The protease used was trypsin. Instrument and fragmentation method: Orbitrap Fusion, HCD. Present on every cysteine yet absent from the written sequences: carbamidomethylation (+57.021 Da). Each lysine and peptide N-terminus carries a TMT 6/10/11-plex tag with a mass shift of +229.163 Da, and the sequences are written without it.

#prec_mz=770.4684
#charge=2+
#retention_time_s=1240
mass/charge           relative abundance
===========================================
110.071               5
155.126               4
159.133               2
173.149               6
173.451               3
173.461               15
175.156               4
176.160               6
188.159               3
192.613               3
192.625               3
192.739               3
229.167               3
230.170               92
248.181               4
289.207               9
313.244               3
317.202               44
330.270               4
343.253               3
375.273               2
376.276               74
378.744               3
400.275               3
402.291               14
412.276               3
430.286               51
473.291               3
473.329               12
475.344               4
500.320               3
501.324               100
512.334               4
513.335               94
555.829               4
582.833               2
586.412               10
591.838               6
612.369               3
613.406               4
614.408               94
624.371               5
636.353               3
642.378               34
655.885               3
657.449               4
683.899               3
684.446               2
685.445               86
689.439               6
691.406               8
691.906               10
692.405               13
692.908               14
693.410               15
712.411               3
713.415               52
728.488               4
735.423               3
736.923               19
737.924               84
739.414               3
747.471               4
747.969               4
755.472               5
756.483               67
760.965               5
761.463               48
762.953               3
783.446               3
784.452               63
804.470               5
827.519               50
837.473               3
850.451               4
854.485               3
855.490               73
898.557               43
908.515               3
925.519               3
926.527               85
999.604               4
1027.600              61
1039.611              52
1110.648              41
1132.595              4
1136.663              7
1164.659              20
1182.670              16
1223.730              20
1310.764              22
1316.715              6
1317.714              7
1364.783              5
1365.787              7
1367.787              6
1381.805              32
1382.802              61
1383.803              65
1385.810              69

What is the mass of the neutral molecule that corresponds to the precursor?
With 1.00728 as the proton mass, (m/z − 1.00728) × 2 = 1538.922 Da.

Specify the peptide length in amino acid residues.
11 amino acid residues.

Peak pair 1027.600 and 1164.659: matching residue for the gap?
Taking the difference yields 137.059, in agreement with histidine (H), residue mass 137.059.

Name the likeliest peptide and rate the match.
1. SLALAAAAEHK | 99%

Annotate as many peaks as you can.
376.28 (y1); 513.34 (y2); 642.38 (y3); 713.42 (y4); 784.45 (y5); 855.49 (y6); 926.53 (y7); 1039.61 (y8); 1110.65 (y9); 555.83 (y9²⁺); 1223.73 (y10); 612.37 (y10²⁺); 317.20 (b1); 430.29 (b2); 501.32 (b3); 614.41 (b4); 685.45 (b5); 756.48 (b6); 827.52 (b7); 898.56 (b8); 1027.60 (b9); 1164.66 (b10); 582.83 (b10²⁺); 624.37 (y3-H2O); 837.47 (y6-H2O); 908.52 (y7-H2O); 412.28 (b2-H2O); 289.21 (a1); 402.29 (a2); 473.33 (a3); 586.41 (a4); 657.45 (a5); 728.49 (a6); 999.60 (a9); 1136.66 (a10); 761.46 (prec-H2O²⁺); 110.07 (Imm-H); 230.17 (whole tag)

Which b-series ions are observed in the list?
b1, b2, b3, b4, b5, b6, b7, b8, b9 and b10.